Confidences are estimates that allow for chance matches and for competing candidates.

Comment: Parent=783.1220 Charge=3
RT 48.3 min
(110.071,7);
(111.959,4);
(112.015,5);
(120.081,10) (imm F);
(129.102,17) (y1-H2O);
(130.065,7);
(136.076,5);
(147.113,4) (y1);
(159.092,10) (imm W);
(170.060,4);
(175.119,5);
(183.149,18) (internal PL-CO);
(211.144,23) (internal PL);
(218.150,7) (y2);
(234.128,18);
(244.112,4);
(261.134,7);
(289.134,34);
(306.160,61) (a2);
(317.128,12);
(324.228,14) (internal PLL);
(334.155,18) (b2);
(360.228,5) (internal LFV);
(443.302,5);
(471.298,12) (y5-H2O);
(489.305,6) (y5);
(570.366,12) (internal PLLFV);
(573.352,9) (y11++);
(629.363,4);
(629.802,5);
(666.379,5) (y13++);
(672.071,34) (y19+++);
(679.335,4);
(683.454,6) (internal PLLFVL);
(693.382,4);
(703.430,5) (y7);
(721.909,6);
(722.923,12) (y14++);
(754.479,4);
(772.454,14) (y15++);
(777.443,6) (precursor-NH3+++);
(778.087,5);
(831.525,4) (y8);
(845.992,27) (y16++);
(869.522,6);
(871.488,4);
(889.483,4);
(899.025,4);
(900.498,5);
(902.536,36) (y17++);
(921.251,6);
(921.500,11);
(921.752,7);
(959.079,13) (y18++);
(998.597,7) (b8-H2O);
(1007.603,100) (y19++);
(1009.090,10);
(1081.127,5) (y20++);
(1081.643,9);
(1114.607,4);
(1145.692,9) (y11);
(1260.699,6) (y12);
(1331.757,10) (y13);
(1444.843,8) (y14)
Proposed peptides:
- WFPLLFVLADGKEKTITGIAK | near certain
Modified residues: none
Calculated mass: 2346.3351 Da
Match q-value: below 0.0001
Precursor neutral mass: 2346.344 Da
Order taken from the database: G11-E13, T15-I16, T17-I19

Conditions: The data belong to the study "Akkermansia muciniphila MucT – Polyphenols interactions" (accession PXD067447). The sample under study is from Akkermansia muciniphila ATCC BAA-835. Recorded for this sample: strain: MucT (ATCC BAA-835); material: cells; medium: basal medium; treatment: vehicle control; time: 12 h. Digestion of the proteins employed trypsin. Spectra were recorded on Orbitrap Exploris 480 using HCD fragmentation.